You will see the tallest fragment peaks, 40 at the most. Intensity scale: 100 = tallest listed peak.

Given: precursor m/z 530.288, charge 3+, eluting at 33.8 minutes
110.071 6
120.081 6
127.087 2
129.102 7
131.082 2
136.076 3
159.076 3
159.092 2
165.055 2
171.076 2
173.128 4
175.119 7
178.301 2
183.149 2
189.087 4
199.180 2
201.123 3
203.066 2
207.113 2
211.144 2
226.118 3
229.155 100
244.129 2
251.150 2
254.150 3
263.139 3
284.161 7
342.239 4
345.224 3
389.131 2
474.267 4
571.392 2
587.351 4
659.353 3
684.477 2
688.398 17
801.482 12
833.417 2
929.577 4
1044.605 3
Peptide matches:
#1 ASLSDADKITLEVAR: 0.99
Elemental formula: C67H117N19O25
Monoisotopic mass: 1587.8468 Da
Protein: H(+)-transporting two-sector ATPase (O3P69_014476, A0AAW0TBR7)
Species: Scylla paramamosain
Residues whose order the peaks leave open: A1-S2, S4-A6, V13-A14
Assigned peaks:
a2: 131.082
b2: 159.076
y1: 175.119
b3-18: 254.150
y3: 345.224
internal SDAD: 389.131
y4: 474.267
y5: 587.351
y12^2: 659.353
y6: 688.398
y7: 801.482
y8: 929.577
y9: 1044.605

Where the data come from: Origin (species): Scylla paramamosain. Label-free proteomics of mud crab gills to study responses to low (5 ppt) and high (33 ppt) salinity compared with 25 ppt control, after 6 hours and 10 days of exposure. Three individuals per group were sampled. The proteins had been digested by trypsin. The peptide ions were fragmented by HCD; the mass spectrometer was Orbitrap Fusion Lumos.